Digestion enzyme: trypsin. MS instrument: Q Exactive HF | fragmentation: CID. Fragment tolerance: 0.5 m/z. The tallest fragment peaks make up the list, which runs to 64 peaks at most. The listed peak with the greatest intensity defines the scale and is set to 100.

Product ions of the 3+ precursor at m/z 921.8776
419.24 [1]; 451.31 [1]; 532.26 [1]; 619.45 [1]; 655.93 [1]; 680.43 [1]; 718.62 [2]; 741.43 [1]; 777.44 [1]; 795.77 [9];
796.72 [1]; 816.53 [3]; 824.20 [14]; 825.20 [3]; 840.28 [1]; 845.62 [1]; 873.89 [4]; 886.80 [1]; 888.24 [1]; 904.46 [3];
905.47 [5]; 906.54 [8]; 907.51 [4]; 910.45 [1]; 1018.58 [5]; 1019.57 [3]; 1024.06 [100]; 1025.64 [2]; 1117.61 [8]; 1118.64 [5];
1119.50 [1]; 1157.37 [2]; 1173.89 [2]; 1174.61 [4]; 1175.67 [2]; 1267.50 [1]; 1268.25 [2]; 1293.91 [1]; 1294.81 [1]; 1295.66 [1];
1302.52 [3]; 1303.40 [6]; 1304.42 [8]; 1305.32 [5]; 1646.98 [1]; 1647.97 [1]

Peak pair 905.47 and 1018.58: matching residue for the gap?
They sit 113.11 apart, and that matches leucine or isoleucine (L/I) (residue mass 113.08).

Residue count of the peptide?
19 residues.

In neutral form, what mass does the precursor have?
2762.611 Da, the result of (m/z minus 1.00728) times 3.

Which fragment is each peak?
y_1 = 451.31; y_4 = 680.43; y_6 = 906.54; y_10^2+ = 795.77; y_11 = 1646.98; y_11^2+ = 824.20; y_12^2+ = 873.89; b_1 = 419.24; b_5 = 777.44; b_6 = 905.47; b_7 = 1018.58; b_8 = 1117.61; b_9 = 1174.61; y_6 isotope = 907.51; b_7 isotope = 1019.57; b_8 isotope = 1118.64; b_9 isotope = 1175.67

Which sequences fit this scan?
  [+304.2071]-NISSAQIVGPGPK[+304.2071]PEASAK[+304.2071] [99%]

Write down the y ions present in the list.
y1, y4, y6, y10, y11 and y12.

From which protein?
IST1 homolog (IST1, P53990), residues 291 to 309.

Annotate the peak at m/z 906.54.
Peak at m/z 906.54, assigned y_6: the last 6 residues (PEASAK), charge 1+.